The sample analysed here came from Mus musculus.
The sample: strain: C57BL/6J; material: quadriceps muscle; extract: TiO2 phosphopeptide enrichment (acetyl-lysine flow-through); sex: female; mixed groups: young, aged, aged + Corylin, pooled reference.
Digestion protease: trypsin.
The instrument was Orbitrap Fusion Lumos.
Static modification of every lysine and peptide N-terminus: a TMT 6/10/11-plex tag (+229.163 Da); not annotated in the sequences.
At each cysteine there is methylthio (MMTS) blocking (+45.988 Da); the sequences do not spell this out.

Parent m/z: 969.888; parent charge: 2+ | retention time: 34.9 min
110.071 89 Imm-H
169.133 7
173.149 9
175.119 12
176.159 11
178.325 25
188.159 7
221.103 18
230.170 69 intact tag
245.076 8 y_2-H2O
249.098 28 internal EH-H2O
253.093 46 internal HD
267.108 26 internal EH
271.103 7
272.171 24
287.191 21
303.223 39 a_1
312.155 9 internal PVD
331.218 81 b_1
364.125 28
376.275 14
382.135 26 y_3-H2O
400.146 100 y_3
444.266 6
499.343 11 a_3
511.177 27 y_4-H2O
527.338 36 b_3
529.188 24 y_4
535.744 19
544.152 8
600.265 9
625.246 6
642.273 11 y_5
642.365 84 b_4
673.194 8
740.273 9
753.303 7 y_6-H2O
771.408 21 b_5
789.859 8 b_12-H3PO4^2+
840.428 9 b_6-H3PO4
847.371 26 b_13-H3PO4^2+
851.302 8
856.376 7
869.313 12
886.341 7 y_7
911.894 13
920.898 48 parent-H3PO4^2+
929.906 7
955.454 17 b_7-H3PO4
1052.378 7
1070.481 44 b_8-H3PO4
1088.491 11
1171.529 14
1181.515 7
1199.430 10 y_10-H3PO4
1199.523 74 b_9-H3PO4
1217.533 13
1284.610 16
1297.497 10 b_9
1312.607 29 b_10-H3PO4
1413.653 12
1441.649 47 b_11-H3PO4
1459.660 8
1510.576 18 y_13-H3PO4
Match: TPVDES[Phospho]DDEIEHDE
Confidence: secure
Competing matches: none
Mods: phosphorylation on S6
Formula: C73[13C]4H117N17[15N]O38P
Bond coverage: 8 of 13
Source protein: Myopalladin (Mypn, Q5DTJ9)
Position in protein: 919-932
Protein's organism: Mus musculus
Observed mass: 1937.761 Da
Residues the ladder does not order: P2-V3, S6-D7, D8-E9, H12-E14